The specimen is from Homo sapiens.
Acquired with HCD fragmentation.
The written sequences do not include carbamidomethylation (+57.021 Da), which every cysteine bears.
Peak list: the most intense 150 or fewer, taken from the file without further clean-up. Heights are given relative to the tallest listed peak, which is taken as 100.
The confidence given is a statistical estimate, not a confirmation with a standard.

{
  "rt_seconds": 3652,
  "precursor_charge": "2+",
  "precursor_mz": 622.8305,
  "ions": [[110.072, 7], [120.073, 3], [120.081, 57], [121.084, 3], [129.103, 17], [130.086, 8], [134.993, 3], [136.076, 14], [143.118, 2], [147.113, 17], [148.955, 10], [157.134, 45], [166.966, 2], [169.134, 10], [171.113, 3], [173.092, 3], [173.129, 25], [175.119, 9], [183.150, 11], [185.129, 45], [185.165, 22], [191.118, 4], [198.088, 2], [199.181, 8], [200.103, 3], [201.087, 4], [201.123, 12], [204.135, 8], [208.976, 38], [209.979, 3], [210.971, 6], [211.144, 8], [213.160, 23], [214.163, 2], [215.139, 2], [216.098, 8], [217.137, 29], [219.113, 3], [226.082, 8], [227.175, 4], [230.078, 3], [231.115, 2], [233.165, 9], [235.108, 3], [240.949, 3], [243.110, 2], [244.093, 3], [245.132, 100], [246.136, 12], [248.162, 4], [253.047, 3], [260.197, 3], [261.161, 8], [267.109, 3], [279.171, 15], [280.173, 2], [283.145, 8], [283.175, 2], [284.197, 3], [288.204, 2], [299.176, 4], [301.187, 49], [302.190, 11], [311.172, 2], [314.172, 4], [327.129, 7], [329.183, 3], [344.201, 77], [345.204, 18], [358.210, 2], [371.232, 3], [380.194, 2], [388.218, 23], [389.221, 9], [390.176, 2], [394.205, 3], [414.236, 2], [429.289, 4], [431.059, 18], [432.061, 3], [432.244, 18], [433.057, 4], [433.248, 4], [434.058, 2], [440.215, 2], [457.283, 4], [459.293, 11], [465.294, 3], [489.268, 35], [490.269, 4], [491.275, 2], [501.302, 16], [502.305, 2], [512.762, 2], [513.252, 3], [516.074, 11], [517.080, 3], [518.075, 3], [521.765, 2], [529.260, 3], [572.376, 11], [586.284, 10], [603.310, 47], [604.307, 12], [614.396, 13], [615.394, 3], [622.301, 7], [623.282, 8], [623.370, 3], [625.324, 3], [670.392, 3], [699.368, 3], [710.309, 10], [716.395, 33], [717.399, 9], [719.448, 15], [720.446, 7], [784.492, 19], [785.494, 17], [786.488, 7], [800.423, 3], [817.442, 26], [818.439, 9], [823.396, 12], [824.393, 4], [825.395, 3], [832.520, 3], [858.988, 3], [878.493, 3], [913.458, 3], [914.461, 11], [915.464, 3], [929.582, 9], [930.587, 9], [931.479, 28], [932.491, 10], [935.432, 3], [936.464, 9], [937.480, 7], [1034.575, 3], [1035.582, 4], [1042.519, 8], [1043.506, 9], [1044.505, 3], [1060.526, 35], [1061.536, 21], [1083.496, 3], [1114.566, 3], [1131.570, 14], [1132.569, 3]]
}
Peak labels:
  147.113 y1+
  248.162 y2+
  432.244 y4+
  489.268 y5+
  603.310 y6+
  716.395 y7+
  817.442 y8+
  931.479 y9+
  1060.526 y10+
  1131.570 y11+
  185.129 b2+
  314.172 b3+
  529.260 b5+
  129.103 y1-H2O+
  130.086 y1-NH3+
  414.236 y4-H2O+
  586.284 y6-NH3+
  699.368 y7-NH3+
  800.423 y8-NH3+
  914.461 y9-NH3+
  1042.519 y10-H2O+
  1043.506 y10-NH3+
  521.765 y10-H2O++
  625.324 b6-NH3+
  157.134 a2+
  311.172 internal NTL-H2O
  329.183 internal NTL
  433.248 y4+ 13C
  490.269 y5+ 13C
  491.275 y5+ 13C2
  717.399 y7+ 13C
  818.439 y8+ 13C
  915.464 y9-NH3+ 13C
  1044.505 y10-NH3+ 13C
  1061.536 y10+ 13C
  1132.569 y11+ 13C
Match: LAENTLNGPSTK
Confidence: almost certain
Elemental formula: C52H89N15O20; Monoisotopic mass: 1243.6408 Da; Precursor error: +4.5 ppm; Cleavages seen: 10 of 11; Protein: WASH complex subunit 4 (WASHC4, Q2M389); Species: Homo sapiens; Residues the ladder does not order: P9-S10